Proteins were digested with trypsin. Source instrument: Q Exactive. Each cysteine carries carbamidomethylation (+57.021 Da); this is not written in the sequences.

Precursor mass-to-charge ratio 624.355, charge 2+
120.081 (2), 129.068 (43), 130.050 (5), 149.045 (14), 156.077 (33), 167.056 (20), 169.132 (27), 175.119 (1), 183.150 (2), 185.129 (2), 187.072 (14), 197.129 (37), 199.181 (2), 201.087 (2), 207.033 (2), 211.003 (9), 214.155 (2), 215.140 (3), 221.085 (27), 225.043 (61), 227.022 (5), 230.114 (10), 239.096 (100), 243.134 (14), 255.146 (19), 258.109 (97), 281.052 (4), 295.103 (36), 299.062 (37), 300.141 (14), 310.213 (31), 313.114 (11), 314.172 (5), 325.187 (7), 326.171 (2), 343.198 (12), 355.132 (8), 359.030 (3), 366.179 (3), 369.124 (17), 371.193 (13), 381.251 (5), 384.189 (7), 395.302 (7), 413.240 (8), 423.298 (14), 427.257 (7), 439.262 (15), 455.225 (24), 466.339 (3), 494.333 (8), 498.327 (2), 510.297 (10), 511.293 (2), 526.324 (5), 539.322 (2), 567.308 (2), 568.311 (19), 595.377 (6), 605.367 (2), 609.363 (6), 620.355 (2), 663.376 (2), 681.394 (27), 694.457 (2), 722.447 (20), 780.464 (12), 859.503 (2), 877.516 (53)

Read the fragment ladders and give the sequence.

The precursor sits at m/z 624.355 with charge 2+, so the neutral mass is 1246.695 Da.

y ladder (C-terminus first), start = water + proton (19.018):
y1 156.077: +137.059 = H
y2 255.146: +99.069 = V
y3 384.189: +129.043 = E
y4 455.225: +71.036 = A
y5 568.311: +113.086 = L/I
y6 681.394: +113.083 = L/I
y7 780.464: +99.070 = V
y8 877.516: +97.052 = P
MH+ minus the last y ion: 370.19 = a gap, left open

b ions: N-terminus first, starting mass one proton (1.007):
b? 129.068: +128.061 = a gap (could be Q, or A + G, in either order)
b? 258.109: +129.041 = E
b? 371.193: +113.084 = L/I

That gives <128.061>ELPVLLAEVH; these steps do not settle the rest. I and L are not distinguished.

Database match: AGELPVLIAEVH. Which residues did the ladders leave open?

128.061 = AG (calculated 128.059)
Its calculated mass is 1246.692 Da, and the precursor gives 1246.695.

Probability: 0.99
Ion assignments: 156.077 y1 | 255.146 y2 | 384.189 y3 | 455.225 y4 | 568.311 y5 | 681.394 y6 | 780.464 y7 | 877.516 y8 | 439.262 y8²⁺ | 129.068 b2 | 258.109 b3 | 371.193 b4 | 366.179 y3-H2O | 859.503 y8-H2O | 230.114 a3 | 343.198 a4 | 310.213 int. LPV | 314.172 int. IAE | 413.240 int. IAEV | 423.298 int. LPVL | 427.257 int. LIAE | 494.333 int. PVLIA